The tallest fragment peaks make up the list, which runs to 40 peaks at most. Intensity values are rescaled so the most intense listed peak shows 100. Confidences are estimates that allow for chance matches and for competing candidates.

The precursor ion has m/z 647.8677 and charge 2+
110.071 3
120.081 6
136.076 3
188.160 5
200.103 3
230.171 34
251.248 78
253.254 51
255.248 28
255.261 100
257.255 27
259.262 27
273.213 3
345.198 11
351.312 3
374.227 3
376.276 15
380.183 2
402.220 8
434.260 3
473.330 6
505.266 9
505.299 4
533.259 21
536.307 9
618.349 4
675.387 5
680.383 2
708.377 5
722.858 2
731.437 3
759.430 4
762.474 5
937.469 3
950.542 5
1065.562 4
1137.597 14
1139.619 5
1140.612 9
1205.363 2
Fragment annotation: [(376.276, "y1+"), (536.307, "y2+"), (762.474, "y4+"), (950.542, "y6+"), (345.198, "b1+"), (402.220, "b2+"), (533.259, "b3+"), (759.430, "b5+"), (374.227, "a2+"), (505.266, "a3+"), (731.437, "a5+"), (230.171, "intact tag")]
Matches:
#1 (tmt)-N(deam)GMLLC(cam)K(tmt) (0.99)
Modifications: a TMT 6/10/11-plex tag on the N-terminus, deamidation on N1, carbamidomethylation on C6 and a TMT 6/10/11-plex tag on K7 | Mass error: +1.4 ppm | Species: Mytilus galloprovincialis | Measured neutral mass: 1293.721 Da

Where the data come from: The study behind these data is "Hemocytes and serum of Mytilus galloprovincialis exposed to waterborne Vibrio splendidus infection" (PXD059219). The sample is from Mytilus galloprovincialis. Hemolymph pools centrifuged into hemocytes and serum; urea/thiourea/CHAPS lysis, acetone precipitation, TCEP/IAA, trypsin digestion; TMT-10plex labelling (5 control, 5 infected), high-pH reversed-phase fractionation into 8 fractions; nanoLC-MS/MS on LTQ-Orbitrap Elite. Proteolytic enzyme: trypsin. Mass spectrometer: LTQ Orbitrap Elite.